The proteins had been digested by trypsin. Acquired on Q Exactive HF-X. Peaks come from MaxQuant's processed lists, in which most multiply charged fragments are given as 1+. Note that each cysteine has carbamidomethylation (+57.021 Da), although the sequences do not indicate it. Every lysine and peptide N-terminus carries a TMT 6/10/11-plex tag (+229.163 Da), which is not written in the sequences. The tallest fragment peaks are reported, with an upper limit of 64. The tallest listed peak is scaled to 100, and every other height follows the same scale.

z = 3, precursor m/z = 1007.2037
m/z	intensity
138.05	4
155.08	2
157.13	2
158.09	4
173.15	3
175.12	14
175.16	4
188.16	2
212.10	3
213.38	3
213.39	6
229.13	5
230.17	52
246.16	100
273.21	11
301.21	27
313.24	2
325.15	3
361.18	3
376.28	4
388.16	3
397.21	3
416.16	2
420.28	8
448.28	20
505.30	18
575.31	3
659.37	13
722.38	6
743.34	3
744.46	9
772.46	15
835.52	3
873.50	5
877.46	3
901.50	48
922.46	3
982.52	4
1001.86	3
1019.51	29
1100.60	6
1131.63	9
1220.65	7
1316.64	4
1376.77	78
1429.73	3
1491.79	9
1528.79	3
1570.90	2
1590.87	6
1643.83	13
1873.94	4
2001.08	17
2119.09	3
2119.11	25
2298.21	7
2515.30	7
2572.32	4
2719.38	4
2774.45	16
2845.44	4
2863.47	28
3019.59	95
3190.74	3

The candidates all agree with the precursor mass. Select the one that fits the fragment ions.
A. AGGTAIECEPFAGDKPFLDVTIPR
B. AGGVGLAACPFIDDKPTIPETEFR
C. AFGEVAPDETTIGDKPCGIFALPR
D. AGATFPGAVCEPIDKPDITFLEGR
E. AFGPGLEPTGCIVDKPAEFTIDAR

E

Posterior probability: 99%
Annotated peaks:
175.12 y1
246.16 y2
361.18 y3
575.31 y5
722.38 y6
922.46 y8
1019.51 y9
1376.77 y10
1491.79 y11
1590.87 y12
2119.11 y17
2515.30 y21
2572.32 y22
2719.38 y23
301.21 b1
448.28 b2
505.30 b3
659.37 b5
772.46 b6
901.50 b7
1316.64 b11
1429.73 b12
1528.79 b13
1643.83 b14
2001.08 b15
2298.21 b18
2774.45 b22
158.09 y1-NH3
229.13 y2-NH3
273.21 a1
420.28 a2
744.46 a6
873.50 a7
3019.59 precursor
155.08 internal-GP
212.10 internal-GPG
397.21 internal-PGLE
416.16 internal-PTGC
230.17 intact tag